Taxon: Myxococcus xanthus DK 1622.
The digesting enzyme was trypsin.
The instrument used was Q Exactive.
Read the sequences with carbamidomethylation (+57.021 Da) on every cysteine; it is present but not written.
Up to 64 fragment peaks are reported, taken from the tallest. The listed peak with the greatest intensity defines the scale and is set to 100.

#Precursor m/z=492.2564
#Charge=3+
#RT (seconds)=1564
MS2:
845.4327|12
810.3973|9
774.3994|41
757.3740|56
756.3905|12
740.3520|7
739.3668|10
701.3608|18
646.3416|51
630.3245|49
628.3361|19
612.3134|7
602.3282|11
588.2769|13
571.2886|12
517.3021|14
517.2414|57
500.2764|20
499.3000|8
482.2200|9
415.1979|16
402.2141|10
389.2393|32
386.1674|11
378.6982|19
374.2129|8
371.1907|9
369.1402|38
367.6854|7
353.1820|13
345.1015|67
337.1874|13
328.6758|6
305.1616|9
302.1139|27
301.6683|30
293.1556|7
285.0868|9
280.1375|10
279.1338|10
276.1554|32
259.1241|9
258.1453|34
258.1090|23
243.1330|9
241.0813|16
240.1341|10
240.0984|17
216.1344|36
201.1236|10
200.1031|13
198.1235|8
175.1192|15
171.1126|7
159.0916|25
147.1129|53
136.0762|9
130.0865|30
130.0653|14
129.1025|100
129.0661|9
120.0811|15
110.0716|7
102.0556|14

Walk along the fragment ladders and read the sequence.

With m/z 492.2564 and charge 3+, the precursor has a neutral mass of 1473.747 Da.

The y ions, taken from the C-terminus, build up from water plus a proton (19.018):
y1 147.1129: +128.0951 = K
y2 276.1554: +129.0425 = E
y3 389.2393: +113.0839 = L/I
y4 517.3021: +128.0628 = Q
y5 646.3416: +129.0395 = E
y6 774.3994: +128.0578 = Q
y7 845.4327: +71.0333 = A
Difference between MH+ and the last y ion: 629.32 = an open gap

Reading the b ions from the N-terminus, with a proton (1.007) as the start:
b2 216.1344: +215.1271 = a gap that fits K + S (order open)
b3 402.2141: +186.0797 = W
b4 517.2414: +115.0273 = D
b5 630.3245: +113.0831 = L/I
b6 701.3608: +71.0363 = A

What the steps support is {215.1271}WDLAQEQLEK; they leave the rest open. L = Leu or Ile.

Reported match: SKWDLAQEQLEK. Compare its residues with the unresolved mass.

The gap of 215.1271 is SK, calculated 215.127.
Total: 1473.746 Da calculated, 1473.747 Da from the precursor.

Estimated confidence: 99%
Peak identities: 102.06 imm(E), 129.10 y1-H2O, 130.09 y1-NH3, 147.11 y1, 159.09 imm(W), 198.12 b2-H2O, 200.10 int. AQ, 216.13 b2, 240.10 int. QE-H2O, 243.13 int. LE, 258.11 int. QE, 258.15 y2-H2O, 259.12 b4++, 276.16 y2, 302.11 int. WD, 353.18 int. EQL-H2O, 371.19 int. EQL, 378.70 y6-H2O++, 386.17 int. QEQ, 389.24 y3, 402.21 b3, 415.20 int. WDL, 500.28 y4-NH3, 517.24 b4, 517.30 y4, 602.33 a5, 612.31 b5-H2O, 628.34 y5-H2O, 630.32 b5, 646.34 y5, 701.36 b6, 756.39 y6-H2O, 757.37 y6-NH3, 774.40 y6, 845.43 y7